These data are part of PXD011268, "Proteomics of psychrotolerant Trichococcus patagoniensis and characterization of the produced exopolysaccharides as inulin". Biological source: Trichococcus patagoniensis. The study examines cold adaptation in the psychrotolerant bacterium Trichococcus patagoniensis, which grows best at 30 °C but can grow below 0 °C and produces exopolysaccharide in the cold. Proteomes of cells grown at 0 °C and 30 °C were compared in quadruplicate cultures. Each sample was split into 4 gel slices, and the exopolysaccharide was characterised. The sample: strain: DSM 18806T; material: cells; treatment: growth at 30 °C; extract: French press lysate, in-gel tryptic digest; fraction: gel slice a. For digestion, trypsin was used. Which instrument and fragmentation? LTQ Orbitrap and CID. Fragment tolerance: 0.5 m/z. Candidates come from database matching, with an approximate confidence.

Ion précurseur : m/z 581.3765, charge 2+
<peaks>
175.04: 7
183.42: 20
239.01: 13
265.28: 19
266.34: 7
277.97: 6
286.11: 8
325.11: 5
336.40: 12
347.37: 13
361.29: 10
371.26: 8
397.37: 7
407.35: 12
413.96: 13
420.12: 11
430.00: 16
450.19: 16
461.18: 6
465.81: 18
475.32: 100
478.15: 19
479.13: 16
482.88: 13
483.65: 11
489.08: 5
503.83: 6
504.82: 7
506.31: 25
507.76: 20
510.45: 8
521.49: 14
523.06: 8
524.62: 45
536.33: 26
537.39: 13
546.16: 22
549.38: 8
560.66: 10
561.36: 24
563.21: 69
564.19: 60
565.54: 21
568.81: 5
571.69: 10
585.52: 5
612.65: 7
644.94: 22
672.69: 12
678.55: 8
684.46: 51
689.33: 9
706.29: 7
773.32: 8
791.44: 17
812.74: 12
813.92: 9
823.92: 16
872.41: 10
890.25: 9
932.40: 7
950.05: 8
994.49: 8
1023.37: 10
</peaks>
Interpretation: IVHKVTIVPR
Certainty: 99%
Other possibilities: none close
Modifications: none | Monoisotopic mass: 1160.7394 Da | Precursor error: -0.8 ppm | Bond coverage: 6 of 9 | Protein: ATP-dependent zinc metalloprotease FtsH (ftsH, A0A2T5IPB1) | Position in protein: 469-478 | Organism: Trichococcus patagoniensis | Neutral mass: 1160.738 Da
Fragment annotation: y8++ at 475.32, y6 at 684.46, y9++ at 524.62, b4 at 478.15, b7 at 791.44, a4 at 450.19, b8-H2O at 872.41, y3 at 371.26, b6 at 678.55, b7-H2O at 773.32, a5 at 549.38, y1 at 175.04, y8-NH3 at 932.40, b4-NH3 at 461.18